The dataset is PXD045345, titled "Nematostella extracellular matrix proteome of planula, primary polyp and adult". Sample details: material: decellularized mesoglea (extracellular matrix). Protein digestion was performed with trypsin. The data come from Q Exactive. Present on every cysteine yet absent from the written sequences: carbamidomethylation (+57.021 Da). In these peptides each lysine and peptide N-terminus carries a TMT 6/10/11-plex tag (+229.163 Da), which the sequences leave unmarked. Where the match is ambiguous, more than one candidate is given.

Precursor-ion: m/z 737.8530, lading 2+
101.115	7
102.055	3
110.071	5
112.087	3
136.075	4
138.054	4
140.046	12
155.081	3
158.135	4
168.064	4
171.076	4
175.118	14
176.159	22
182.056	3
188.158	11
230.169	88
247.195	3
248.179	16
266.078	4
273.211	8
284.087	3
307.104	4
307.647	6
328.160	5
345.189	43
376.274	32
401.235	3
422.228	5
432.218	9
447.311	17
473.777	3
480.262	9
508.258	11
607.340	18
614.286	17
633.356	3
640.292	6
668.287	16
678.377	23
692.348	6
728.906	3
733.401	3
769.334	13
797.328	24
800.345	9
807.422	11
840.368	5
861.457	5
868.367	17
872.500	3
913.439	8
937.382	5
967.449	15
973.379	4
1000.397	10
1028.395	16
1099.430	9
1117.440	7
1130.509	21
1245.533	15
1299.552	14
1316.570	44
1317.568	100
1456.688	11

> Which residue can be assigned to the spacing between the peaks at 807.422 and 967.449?
Delta = 160.027; match: cysteine (C) with carbamidomethylation (residue mass 160.031).

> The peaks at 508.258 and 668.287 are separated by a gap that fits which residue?
A gap of 160.029 fits cysteine (C) with carbamidomethylation, residue mass 160.031.

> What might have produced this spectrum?
DYCEACAK
Match probability: 0.99
Other candidates: none

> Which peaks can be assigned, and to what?
tag ion	230.169
y1	376.274
b4	797.328
y4	678.377
y7	1130.509
y3	607.340
y2	447.311
b5	868.367
b6	1028.395
b3	668.287
y6	967.449
a4	769.334
y5	807.422
b2	508.258
a6	1000.397
a2	480.262
b7	1099.430
a3	640.292
a5	840.368
Imm-Y	136.075
Imm-E	102.055

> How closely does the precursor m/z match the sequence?
Theoretical m/z 737.8572; mass error -5.6 ppm.

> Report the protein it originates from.
Uncharacterized protein (NEMVEDRAFT_v1g212997, A7SIY7), residues 148 to 155.

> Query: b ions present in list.
b2, b3, b4, b5, b6 and b7.

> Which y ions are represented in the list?
y1, y2, y3, y4, y5, y6 and y7.